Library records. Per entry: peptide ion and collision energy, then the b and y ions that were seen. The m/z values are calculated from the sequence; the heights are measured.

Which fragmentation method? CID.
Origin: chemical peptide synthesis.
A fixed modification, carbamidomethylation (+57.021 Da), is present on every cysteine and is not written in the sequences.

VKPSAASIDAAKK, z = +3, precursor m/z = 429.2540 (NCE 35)
138.108 [1] = y2++
147.113 [1] = y1+
163.115 [1] = b3++
209.145 [1] = y4++
228.171 [9] = b2+
242.150 [1] = b5++
266.658 [1] = y5++
275.208 [1] = y2+
277.668 [1] = b6++
321.184 [1] = b7++
323.200 [1] = y6++
325.223 [1] = b3+
346.245 [1] = y3+
366.716 [1] = y7++
377.727 [1] = b8++
402.235 [1] = y8++
412.255 [4] = b4+
417.282 [10] = y4+
437.753 [1] = y9++
481.269 [1] = y10++
506.277 [1] = b11++
529.796 [100] = y11++
532.309 [4] = y5+
554.330 [1] = b6+
570.325 [3] = b12++
593.843 [3] = y12++
641.362 [1] = b7+
645.393 [1] = y6+
732.425 [1] = y7+
754.446 [1] = b8+
803.462 [1] = y8+
869.473 [1] = b9+
874.499 [1] = y9+
940.510 [1] = b10+
961.531 [1] = y10+
1011.547 [1] = b11+
1058.584 [1] = y11+

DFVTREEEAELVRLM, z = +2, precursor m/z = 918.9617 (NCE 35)
263.103 [1] = b2+
263.142 [1] = y2+
362.171 [1] = b3+
416.241 [1] = y7++
419.243 [2] = y3+
439.206 [1] = b7++
463.219 [1] = b4+
518.312 [1] = y4+
539.246 [1] = b9++
545.284 [1] = y9++
603.767 [1] = b10++
619.320 [2] = b5+
631.396 [9] = y5+
660.309 [1] = b11++
687.856 [1] = y11++
738.380 [1] = y12++
748.362 [2] = b6+
760.439 [2] = y6+
787.894 [13] = b13++
787.914 [13] = y13++
831.476 [13] = y7+
844.436 [12] = b14++
861.448 [100] = y14++
877.405 [6] = b7+
960.518 [7] = y8+
1006.448 [8] = b8+
1077.485 [2] = b9+
1089.561 [4] = y9+
1206.527 [9] = b10+
1218.604 [5] = y10+
1319.611 [3] = b11+
1374.705 [1] = y11+
1418.680 [2] = b12+
1475.752 [1] = y12+
1574.781 [1] = b13+
1574.821 [1] = y13+

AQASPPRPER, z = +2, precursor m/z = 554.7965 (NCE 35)
175.119 [29] = y1+
200.103 [35] = b2+
271.140 [15] = b3+
304.162 [1] = y2+
327.688 [2] = y5++
354.693 [1] = b7++
358.172 [6] = b4+
376.214 [55] = y6++
401.214 [46] = y3+
403.219 [2] = b8++
419.730 [35] = y7++
455.225 [26] = b5+
455.249 [26] = y8++
519.278 [8] = y9++
557.315 [1] = y4+
654.368 [5] = y5+
708.379 [44] = b7+
751.421 [34] = y6+
838.453 [7] = y7+
909.490 [22] = y8+
934.474 [100] = b9+